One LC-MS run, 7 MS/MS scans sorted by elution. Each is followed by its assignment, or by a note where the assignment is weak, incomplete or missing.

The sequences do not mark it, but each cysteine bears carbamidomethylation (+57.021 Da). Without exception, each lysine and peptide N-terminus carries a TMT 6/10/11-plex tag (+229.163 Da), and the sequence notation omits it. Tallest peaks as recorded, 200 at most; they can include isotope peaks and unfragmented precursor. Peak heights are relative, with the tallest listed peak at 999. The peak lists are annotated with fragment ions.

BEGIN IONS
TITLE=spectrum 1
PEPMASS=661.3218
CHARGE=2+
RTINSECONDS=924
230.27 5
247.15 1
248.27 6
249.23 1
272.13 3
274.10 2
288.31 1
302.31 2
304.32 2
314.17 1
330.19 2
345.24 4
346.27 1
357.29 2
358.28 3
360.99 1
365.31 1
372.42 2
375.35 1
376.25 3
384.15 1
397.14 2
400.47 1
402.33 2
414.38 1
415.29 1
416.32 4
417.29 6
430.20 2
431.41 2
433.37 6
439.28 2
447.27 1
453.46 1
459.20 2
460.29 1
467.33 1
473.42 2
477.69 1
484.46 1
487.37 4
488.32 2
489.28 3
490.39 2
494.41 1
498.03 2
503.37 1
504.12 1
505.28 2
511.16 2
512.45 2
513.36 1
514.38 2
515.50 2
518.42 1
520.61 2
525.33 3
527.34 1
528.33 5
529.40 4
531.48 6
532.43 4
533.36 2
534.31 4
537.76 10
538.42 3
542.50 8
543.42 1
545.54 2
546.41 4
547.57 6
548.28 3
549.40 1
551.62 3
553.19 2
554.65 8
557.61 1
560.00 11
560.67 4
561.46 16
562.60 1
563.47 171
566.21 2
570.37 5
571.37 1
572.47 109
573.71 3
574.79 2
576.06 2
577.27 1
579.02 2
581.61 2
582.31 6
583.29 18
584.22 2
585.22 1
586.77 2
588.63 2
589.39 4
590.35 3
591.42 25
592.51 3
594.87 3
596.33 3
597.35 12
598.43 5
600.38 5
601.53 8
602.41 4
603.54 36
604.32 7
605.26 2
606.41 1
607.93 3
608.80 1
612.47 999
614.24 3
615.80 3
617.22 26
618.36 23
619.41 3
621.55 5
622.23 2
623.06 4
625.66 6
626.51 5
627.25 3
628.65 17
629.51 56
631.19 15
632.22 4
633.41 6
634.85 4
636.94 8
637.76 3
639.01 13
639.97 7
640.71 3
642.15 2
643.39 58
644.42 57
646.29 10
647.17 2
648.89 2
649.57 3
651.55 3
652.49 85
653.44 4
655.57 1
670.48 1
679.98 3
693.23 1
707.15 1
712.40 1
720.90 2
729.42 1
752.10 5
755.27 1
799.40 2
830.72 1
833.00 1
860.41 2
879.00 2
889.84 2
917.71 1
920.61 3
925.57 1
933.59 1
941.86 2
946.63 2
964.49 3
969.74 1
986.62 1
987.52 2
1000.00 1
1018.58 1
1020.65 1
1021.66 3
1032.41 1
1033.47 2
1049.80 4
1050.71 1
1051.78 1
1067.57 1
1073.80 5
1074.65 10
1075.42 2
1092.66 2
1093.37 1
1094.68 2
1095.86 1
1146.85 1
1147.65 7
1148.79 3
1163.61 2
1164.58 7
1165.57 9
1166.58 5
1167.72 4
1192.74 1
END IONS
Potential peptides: not identified

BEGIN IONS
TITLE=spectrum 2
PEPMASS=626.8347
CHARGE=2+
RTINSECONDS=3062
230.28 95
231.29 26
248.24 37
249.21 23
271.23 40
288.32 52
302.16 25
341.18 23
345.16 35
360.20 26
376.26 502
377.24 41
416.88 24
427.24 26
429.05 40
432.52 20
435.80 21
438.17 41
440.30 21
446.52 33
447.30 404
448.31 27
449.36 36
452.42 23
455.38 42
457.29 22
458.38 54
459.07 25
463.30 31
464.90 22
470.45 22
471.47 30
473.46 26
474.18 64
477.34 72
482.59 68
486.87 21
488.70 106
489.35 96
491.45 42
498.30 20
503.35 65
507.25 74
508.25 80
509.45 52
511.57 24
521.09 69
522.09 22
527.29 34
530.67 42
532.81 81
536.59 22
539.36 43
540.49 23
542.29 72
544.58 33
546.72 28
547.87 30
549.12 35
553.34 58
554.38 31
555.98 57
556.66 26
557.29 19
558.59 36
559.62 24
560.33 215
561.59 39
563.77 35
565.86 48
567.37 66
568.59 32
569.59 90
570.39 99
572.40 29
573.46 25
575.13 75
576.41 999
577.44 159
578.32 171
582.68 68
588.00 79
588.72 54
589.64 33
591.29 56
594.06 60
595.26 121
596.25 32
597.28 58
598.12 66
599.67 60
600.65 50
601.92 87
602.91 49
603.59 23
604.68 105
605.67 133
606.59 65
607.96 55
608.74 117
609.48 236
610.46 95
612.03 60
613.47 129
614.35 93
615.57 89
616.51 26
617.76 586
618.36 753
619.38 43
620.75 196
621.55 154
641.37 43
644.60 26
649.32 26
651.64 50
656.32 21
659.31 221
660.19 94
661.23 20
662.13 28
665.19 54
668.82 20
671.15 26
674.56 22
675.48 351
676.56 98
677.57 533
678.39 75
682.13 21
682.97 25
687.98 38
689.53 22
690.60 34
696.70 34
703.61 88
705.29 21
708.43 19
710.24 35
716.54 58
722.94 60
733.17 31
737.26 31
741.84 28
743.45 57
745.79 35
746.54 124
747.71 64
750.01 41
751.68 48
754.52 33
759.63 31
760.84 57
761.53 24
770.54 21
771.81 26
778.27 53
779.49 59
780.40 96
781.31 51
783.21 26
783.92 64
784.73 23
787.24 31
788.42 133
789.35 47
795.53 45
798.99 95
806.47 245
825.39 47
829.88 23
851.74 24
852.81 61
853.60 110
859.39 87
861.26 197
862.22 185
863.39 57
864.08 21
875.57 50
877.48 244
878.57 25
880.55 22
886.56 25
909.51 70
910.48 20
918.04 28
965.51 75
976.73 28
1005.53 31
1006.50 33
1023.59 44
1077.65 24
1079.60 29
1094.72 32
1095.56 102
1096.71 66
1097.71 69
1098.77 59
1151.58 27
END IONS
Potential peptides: no peptide assigned

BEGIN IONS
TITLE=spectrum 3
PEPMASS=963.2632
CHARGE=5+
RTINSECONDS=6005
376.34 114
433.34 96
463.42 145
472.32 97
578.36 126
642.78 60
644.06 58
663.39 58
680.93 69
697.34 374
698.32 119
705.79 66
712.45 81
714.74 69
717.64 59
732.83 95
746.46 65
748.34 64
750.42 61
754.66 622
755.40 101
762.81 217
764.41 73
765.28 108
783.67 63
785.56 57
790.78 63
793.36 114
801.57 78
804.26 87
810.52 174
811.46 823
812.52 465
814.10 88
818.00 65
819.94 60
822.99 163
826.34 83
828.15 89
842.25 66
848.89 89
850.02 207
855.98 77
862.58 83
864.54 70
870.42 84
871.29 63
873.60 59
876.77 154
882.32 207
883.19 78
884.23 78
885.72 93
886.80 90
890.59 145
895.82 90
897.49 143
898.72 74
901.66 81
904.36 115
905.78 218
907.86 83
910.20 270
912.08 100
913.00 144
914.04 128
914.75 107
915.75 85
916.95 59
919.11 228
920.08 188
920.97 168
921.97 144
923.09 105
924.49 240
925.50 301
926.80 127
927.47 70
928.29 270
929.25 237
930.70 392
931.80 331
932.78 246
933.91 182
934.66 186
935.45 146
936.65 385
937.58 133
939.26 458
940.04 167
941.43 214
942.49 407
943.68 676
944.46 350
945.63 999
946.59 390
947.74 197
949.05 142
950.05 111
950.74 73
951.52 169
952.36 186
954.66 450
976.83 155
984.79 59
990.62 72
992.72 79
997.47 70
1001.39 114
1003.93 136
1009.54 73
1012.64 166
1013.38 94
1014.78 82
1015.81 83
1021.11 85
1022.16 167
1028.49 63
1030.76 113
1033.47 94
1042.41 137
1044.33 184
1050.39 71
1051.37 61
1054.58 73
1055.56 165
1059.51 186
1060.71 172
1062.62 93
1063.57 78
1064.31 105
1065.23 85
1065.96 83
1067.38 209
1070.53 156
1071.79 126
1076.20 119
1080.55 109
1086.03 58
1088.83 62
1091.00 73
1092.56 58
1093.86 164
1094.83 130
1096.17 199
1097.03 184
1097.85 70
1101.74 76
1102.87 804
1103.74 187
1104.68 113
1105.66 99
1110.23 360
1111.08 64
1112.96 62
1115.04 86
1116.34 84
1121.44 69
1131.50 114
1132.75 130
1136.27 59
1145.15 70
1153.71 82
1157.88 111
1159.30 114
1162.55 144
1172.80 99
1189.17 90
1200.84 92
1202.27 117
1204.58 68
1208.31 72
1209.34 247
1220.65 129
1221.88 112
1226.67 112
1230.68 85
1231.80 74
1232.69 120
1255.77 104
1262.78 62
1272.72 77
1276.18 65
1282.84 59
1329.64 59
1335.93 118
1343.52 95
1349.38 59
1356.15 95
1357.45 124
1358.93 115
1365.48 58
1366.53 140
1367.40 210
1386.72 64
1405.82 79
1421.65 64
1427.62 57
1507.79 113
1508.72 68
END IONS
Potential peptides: none found

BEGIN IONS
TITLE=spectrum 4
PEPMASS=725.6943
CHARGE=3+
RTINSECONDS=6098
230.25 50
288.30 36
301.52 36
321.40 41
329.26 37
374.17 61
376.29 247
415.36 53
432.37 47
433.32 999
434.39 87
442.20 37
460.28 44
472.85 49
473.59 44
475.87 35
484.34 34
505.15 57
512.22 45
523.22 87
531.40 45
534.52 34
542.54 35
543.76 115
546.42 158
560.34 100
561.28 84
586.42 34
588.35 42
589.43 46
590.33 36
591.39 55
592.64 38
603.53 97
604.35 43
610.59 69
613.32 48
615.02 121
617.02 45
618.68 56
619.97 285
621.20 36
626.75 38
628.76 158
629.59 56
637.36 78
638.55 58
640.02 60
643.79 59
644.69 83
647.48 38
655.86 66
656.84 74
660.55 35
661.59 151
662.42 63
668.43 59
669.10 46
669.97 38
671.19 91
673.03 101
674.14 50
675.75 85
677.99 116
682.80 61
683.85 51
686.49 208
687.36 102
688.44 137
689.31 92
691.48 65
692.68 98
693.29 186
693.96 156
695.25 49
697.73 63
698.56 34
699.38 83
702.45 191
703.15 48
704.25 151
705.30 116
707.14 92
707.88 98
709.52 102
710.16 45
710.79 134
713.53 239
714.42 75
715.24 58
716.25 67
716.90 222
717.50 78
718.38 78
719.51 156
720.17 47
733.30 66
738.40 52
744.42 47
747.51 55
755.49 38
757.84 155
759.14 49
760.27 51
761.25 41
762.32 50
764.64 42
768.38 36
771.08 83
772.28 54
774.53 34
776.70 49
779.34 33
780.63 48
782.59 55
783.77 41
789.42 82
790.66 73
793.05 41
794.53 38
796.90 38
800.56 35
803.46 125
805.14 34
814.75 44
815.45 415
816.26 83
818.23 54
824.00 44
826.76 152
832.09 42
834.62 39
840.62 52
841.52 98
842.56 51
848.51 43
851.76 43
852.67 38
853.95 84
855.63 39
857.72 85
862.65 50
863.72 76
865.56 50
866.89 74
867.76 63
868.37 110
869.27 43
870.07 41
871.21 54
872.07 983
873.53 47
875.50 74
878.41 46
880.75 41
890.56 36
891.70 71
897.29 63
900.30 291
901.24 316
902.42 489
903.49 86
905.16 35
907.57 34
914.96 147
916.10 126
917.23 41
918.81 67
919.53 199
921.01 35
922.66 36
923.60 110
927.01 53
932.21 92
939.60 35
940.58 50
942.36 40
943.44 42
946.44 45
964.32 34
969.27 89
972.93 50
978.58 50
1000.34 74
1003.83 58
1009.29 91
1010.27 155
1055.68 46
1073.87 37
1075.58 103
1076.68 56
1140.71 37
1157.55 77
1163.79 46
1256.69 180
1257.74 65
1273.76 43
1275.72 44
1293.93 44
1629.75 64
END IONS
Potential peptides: unidentified

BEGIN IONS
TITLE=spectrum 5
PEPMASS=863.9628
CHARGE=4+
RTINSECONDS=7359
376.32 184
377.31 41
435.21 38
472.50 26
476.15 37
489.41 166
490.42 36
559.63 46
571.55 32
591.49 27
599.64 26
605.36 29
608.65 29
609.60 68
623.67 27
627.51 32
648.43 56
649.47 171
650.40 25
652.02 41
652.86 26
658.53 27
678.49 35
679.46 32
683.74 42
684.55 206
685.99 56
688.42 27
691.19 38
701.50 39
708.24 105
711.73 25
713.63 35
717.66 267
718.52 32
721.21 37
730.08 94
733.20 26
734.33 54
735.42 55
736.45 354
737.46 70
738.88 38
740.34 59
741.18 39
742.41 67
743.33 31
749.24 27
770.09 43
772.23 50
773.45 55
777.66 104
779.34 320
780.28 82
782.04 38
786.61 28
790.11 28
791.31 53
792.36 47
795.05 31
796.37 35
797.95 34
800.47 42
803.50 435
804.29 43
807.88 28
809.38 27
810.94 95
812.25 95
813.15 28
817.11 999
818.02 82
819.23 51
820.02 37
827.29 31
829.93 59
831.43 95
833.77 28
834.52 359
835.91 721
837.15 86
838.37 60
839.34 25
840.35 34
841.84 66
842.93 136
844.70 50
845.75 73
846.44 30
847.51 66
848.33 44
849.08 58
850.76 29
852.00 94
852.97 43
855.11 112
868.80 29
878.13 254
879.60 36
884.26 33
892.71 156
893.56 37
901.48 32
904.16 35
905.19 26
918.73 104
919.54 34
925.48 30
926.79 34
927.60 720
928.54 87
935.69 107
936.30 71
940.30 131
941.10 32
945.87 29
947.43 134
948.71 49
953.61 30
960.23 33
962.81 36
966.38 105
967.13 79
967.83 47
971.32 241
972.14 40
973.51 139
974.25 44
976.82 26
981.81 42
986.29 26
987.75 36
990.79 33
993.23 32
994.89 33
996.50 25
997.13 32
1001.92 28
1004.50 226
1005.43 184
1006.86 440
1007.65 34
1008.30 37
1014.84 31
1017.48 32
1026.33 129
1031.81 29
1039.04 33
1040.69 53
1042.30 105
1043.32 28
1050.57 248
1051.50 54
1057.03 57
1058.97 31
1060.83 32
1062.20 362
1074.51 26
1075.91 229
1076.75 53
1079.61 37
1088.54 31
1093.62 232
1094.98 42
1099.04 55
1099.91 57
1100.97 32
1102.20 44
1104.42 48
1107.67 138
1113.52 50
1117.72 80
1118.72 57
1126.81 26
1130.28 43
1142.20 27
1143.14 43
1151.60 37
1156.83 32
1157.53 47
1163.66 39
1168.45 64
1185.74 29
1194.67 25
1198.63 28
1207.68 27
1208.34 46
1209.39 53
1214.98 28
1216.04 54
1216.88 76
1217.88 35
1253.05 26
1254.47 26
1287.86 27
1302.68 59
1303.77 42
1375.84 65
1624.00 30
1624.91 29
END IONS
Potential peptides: unidentified

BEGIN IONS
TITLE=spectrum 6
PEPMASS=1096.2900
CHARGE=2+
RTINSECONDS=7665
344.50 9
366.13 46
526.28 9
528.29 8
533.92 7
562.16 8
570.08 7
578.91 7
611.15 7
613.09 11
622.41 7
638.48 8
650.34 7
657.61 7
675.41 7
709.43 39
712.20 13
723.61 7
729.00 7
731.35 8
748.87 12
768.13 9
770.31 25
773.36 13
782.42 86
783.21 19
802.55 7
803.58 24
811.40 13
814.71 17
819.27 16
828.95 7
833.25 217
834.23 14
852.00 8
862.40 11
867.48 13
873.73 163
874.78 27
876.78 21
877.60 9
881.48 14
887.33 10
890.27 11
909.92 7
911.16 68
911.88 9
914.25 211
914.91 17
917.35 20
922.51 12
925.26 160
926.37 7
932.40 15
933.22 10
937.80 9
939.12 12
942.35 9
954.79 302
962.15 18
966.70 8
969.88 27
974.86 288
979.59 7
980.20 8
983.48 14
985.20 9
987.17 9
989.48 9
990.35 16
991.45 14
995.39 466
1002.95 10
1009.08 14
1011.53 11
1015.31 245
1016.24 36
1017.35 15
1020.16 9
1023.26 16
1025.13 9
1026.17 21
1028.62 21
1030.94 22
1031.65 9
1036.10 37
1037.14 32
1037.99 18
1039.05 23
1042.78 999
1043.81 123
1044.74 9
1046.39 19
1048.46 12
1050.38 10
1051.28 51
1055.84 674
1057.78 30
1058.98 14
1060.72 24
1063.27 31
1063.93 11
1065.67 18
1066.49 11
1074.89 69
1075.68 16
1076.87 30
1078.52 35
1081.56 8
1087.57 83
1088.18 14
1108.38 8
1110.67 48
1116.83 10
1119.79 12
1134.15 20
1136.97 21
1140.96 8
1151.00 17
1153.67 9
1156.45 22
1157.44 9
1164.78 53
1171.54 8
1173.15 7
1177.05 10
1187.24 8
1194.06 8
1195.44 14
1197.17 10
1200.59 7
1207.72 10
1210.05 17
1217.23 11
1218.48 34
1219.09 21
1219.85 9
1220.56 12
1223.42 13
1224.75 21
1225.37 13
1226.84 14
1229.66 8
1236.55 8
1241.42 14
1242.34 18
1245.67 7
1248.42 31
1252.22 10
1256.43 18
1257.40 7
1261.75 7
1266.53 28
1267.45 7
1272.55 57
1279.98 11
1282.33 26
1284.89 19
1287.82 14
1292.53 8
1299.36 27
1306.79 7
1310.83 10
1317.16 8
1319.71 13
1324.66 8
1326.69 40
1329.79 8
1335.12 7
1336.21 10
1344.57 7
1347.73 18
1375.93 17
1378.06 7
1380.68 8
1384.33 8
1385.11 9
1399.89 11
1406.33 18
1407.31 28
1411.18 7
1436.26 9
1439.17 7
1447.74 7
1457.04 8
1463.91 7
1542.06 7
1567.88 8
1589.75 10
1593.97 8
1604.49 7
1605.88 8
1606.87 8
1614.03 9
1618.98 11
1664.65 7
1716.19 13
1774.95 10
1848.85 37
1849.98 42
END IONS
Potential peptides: unassigned

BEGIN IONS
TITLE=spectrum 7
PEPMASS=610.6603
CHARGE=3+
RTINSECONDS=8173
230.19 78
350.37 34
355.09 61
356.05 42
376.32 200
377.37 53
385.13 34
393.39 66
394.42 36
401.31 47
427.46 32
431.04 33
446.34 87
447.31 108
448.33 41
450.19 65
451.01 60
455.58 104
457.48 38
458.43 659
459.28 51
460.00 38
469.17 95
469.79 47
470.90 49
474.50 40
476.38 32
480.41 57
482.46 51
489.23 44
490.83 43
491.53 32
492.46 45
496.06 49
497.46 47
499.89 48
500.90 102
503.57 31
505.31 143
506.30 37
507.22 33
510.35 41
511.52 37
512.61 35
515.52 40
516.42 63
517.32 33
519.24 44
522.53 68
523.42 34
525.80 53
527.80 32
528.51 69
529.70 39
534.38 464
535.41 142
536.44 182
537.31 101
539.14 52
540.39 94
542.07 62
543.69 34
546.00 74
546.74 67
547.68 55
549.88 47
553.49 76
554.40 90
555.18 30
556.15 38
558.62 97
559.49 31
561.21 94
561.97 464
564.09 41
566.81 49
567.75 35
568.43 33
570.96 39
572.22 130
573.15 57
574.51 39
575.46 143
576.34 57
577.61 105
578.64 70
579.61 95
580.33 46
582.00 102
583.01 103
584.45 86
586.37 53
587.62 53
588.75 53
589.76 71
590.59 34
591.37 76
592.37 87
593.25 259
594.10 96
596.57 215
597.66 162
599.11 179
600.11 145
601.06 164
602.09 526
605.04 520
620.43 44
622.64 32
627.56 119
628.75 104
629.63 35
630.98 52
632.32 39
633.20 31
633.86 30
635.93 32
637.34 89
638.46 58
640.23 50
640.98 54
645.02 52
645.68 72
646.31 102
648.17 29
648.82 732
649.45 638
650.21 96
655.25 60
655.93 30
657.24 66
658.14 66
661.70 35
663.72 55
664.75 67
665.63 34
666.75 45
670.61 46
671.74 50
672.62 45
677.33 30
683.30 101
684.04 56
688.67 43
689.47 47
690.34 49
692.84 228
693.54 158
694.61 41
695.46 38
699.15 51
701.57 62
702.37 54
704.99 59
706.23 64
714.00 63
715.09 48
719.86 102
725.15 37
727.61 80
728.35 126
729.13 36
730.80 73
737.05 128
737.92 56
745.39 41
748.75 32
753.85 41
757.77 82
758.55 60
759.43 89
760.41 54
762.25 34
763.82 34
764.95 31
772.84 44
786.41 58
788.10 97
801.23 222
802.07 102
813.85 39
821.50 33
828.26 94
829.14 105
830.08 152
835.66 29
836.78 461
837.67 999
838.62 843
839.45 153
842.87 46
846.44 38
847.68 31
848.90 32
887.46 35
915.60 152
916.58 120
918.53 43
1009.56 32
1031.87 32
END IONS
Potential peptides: not identified

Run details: The biological material was derived from Homo sapiens. The digest was prepared with trypsin. Precursors were fragmented using CID; instrument: Orbitrap Fusion Lumos. Expect fragment mass errors of up to 0.5 m/z.